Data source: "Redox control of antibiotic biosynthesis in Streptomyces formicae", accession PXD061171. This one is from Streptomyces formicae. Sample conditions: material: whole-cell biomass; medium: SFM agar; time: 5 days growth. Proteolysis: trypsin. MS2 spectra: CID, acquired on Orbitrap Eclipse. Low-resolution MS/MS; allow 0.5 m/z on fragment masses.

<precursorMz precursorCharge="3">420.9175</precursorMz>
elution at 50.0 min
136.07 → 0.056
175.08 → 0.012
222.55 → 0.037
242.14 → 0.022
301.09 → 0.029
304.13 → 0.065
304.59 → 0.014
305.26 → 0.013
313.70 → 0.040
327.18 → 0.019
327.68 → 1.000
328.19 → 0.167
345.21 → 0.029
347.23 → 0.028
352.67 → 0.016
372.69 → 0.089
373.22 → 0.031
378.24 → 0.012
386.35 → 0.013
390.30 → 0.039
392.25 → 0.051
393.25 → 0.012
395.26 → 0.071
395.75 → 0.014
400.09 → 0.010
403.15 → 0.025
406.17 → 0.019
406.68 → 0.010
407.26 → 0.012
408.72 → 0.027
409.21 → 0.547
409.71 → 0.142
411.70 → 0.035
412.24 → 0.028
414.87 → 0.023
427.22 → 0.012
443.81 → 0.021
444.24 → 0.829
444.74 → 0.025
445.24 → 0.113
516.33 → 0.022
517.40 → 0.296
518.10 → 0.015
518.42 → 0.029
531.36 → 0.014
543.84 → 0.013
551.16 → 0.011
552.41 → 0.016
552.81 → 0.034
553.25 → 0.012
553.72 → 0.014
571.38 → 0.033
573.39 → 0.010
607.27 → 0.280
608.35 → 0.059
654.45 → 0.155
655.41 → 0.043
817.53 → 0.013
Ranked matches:
#1 (+304.21)-IVHYPTAR (0.99)
Error: -0.3 ppm; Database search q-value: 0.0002; Source protein: Formate dehydrogenase oxidoreductase protein (KY5_1960, A0A291Q608); Residues: 711-718; Organism: Streptomyces formicae
Annotation:
- imm Y, 136.07
- y4++, 222.55
- y5++, 304.13
- b3++, 327.68
- y3, 347.23
- y6++, 372.69
- a1, 390.30
- b4++, 409.21
- y4, 444.24
- b2, 517.40
- y5, 607.27
- y5 isotope, 608.35
- b3, 654.45
- b3 isotope, 655.41